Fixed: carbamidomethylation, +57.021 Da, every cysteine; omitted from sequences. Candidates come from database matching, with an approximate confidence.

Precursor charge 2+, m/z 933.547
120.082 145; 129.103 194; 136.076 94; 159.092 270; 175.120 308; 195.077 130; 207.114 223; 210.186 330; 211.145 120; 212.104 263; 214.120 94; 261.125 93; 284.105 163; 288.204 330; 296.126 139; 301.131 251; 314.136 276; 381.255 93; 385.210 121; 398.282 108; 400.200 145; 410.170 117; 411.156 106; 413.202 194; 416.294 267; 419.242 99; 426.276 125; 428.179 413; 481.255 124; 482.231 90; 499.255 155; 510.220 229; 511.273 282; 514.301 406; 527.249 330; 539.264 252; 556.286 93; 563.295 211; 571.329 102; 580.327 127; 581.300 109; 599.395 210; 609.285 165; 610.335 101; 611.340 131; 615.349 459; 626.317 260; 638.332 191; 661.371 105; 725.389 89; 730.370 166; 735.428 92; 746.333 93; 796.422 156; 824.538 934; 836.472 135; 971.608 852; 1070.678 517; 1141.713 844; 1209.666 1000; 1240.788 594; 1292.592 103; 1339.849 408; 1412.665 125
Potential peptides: {"NPTDVVVAVFPKPLITR": 0.99}
Calculated monoisotopic mass: 1865.0775 Da
Protein match: Neuropilin-1 (NRP1, O14786)
Species: Homo sapiens
Annotated peaks: 824.538 is y7, 971.608 is y8, 1141.713 is y10, 1240.788 is y11, 1070.678 is y9, 428.179 is b4, 1339.849 is y12, 527.249 is b5, 175.120 is y1, 314.136 is int(PTD), 212.104 is b2, 626.317 is b6, 510.220 is b5-NH3, 599.395 is y5, 413.202 is int(PTDV), 609.285 is b6-NH3, 796.422 is b8, 499.255 is a5, 120.082 is F immonium, 296.126 is b3-NH3, 611.340 is int(PTDVVV), 195.077 is b2-NH3, 211.145 is int(PL), 410.170 is b4-H2O, 411.156 is b4-NH3, 725.389 is b7

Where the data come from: Sample species: Homo sapiens. Fragmentation type: HCD.